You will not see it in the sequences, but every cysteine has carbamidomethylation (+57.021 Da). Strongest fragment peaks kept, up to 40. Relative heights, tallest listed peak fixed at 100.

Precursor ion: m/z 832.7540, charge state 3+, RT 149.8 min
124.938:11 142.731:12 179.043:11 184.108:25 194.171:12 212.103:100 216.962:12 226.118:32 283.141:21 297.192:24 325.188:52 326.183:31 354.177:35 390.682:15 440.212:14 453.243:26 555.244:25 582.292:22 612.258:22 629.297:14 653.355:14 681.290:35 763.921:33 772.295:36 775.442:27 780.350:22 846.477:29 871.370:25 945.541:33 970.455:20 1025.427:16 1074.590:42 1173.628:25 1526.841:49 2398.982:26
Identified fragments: 775.442 is y7+ | 846.477 is y8+ +A | 945.541 is y9+ +V | 1074.590 is y10+ +E | 1526.841 is y16+ | 763.921 is y16++ | 212.103 is b2+ +(+26)-NA | 325.188 is b3+ +I | 440.212 is b4+ +D | 555.244 is b5+ +D | 612.258 is b6+ +G | 772.295 is b7+ +C | 871.370 is b8+ +V | 184.108 is a2+ | 297.192 is a3+ | 226.118 is int PGA | 283.141 is int PGAG | 354.177 is int PGAGA
Proposed peptide: (+26)-NAIDDGCVVPGAGAVEVAMAEALIK - fairly confident, 90%
PTMs: an acetaldehyde adduct on the N-terminus
Calculated monoisotopic mass: 2495.2400 Da
Bonds covered: 12 of 24
Neutral mass: 2495.240 Da

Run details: Digested with trypsin. Fragmentation technique: HCD.